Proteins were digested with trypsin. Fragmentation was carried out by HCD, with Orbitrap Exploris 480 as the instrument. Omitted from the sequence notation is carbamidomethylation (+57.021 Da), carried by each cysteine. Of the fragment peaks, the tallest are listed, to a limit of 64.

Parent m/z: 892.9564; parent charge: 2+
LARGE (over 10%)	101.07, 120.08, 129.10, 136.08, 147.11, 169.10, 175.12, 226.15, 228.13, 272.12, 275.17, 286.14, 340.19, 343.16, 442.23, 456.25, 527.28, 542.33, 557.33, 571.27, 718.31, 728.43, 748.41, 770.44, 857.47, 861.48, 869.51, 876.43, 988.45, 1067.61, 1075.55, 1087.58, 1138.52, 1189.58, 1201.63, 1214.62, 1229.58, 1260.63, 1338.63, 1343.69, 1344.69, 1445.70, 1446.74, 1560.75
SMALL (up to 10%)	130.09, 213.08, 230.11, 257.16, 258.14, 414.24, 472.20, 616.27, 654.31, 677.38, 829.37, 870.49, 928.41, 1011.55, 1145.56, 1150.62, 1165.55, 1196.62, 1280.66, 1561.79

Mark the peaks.
147.11 y1 +K
275.17 y2 +Q
542.33 y5 +PGI
728.43 y7 +SV
857.47 y8 +E
1067.61 y10 +PL
1343.69 y12 +EM(ox)
286.14 b3 +GDL
343.16 b4 +G
442.23 b5 +V
571.27 b6 +E
718.31 b7 +M(ox)
129.10 y1-H2O
130.09 y1-NH3
257.16 y2-H2O
1196.62 y11-H2O
654.31 b7-CH4SO
258.14 a3
101.07 imm. Q
1344.69 y12 iso1

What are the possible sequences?
GDLGVEM(ox)PLESVPGIQK - confident, 99%

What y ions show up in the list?
y1, y2, y5, y7, y8, y10 and y12.

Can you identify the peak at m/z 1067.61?
m/z 1067.61 corresponds to y10, i.e. the last 10 residues (PLESVPGIQK), charge 1+.